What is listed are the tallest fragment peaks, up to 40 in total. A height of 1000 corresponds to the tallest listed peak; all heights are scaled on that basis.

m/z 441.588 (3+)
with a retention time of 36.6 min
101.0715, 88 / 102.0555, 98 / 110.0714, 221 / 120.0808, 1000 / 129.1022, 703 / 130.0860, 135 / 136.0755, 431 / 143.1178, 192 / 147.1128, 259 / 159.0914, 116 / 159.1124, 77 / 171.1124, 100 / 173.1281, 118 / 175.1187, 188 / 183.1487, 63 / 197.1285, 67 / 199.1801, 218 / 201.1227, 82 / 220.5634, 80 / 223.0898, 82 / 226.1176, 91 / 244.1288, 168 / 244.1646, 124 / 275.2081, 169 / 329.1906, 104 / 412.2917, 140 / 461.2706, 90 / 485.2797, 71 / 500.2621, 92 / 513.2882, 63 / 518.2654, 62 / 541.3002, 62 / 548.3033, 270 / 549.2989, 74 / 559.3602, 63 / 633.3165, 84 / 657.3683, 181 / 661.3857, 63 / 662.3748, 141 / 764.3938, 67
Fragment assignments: 120.0808 immonium F | 129.1022 y1-H2O | 548.3033 y5 | 147.1128 y1 | 275.2081 y2 | 662.3748 b6 | 412.2917 b4 | 130.0860 y1-NH3 | 461.2706 y4 | 764.3938 y7 | 661.3857 y6 | 559.3602 b5
Likeliest peptide: KAVIFCLSADKK
Confidence: 99%
Formula: C60H103N15O16S | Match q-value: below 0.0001 | Species: Homo sapiens | Measured neutral mass: 1321.742 Da

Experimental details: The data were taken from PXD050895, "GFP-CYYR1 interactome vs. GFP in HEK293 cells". The sample derives from Homo sapiens. Sample details: strain: HEK293; material: cell lysate; extract: GFP-Trap affinity pull-down. The digest was prepared with trypsin. Instrument: Q Exactive HF-X; fragmentation: HCD.